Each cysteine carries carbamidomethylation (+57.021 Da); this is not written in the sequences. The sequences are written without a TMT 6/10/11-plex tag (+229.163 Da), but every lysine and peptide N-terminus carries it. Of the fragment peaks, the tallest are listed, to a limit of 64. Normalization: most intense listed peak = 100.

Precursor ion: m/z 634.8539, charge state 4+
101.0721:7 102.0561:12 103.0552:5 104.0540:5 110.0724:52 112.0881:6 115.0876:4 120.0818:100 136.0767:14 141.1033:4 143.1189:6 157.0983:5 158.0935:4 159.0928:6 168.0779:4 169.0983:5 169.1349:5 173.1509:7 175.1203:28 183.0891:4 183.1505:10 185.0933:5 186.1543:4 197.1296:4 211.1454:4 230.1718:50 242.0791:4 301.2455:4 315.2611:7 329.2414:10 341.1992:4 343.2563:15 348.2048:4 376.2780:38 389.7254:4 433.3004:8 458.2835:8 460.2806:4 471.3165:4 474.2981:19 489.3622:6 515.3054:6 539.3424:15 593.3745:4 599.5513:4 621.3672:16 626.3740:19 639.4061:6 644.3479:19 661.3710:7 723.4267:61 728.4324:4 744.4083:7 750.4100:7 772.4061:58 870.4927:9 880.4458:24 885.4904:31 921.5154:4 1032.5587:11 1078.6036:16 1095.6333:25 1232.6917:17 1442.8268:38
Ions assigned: 102.06 (immonium E), 104.05 (immonium M), 110.07 (immonium H), 112.09 (immonium R-NH3), 120.08 (immonium F), 158.09 (y1-NH3), 175.12 (y1), 230.17 (cleaved tag), 315.26 (a1), 343.26 (b1), 348.20 (int PLH), 728.43 (y6), 880.45 (b5), 1078.60 (y9-NH3), 1095.63 (y9), 1232.69 (y10), 1442.83 (y12)
Plausible peptides:
- IM(ox)FENLTPLHPNRPLTLER	probable, 85%
Elemental formula: C111[13C]4H187N30[15N]O31S
Calculated mass: 2535.3835 Da
Share of listed intensity explained: 45%
Bonds covered: 7 of 18
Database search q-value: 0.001
Organism: Cupriavidus necator
Neutral mass: 2535.386 Da

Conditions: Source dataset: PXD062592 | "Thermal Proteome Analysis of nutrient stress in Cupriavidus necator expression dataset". The biological material was derived from Cupriavidus necator H16. Sample conditions: strain: H16; material: cells. The protease here was trypsin. The experiment used Q Exactive as its mass spectrometer. Peaks come from MaxQuant's processed lists, in which most multiply charged fragments are given as 1+.